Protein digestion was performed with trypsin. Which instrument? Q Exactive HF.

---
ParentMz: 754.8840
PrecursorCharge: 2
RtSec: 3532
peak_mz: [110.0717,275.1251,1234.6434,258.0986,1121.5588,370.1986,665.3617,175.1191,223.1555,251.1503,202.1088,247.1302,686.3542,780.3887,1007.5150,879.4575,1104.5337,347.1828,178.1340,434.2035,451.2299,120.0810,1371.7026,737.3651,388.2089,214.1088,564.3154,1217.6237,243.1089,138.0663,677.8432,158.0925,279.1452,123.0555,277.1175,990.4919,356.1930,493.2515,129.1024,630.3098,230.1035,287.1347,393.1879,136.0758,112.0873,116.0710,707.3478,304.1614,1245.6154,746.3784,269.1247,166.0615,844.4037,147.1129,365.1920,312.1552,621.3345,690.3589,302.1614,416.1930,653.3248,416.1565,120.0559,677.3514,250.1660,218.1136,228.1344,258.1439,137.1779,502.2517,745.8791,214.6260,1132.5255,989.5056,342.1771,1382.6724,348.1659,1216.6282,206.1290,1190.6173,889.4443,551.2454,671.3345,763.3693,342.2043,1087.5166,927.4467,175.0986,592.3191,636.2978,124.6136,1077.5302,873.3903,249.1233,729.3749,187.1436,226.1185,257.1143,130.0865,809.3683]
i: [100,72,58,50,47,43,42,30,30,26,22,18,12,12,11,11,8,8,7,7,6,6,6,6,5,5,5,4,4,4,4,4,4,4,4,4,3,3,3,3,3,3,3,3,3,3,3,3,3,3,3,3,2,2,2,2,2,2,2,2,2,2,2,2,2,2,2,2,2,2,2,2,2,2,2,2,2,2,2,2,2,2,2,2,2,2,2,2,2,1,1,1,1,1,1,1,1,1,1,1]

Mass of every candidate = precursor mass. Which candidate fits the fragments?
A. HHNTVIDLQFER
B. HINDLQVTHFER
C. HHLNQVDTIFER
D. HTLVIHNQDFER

C, sequence HHLNQVDTIFER. Matched b and y ions per candidate: 7 for A, 7 for B, 19 for C and 5 for D.

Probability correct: 0.99
Identified fragments: H immonium at 110.07, R-NH3 immonium at 112.09, F immonium at 120.08, y1-NH3+ at 158.09, y1+ at 175.12, int. HL-CO at 223.16, int. LN at 228.13, int. NQ at 243.11, a2+ at 247.13, int. FE-CO at 249.12, int. HL at 251.15, b2-H2O+ at 257.11, b2+ at 275.13, int. FE at 277.12, y2-NH3+ at 287.13, y2+ at 304.16, int. NQV at 342.18, int. LNQ at 356.19, b6++ at 365.19, b3-H2O+ at 370.20, b3+ at 388.21, y3-NH3+ at 434.20, y3+ at 451.23, int. HLNQ at 493.25, b4+ at 502.25, y4+ at 564.32, b5+ at 630.31, y5+ at 665.36, y11-H2O++ at 677.35, y11-NH3++ at 677.84, y11++ at 686.35, b6+ at 729.37, precursor-H2O++ at 745.88, precursor-H2O++ isotope at 746.38, y6-NH3+ at 763.37, y6+ at 780.39, b7+ at 844.40, y7+ at 879.46, b8-H2O+ at 927.45, y8-H2O+ at 989.51, y8-NH3+ at 990.49, y8+ at 1007.52, y9-NH3+ at 1104.53, y9+ at 1121.56, y10-H2O+ at 1216.63, y10-NH3+ at 1217.62, y10+ at 1234.64, y11+ at 1371.70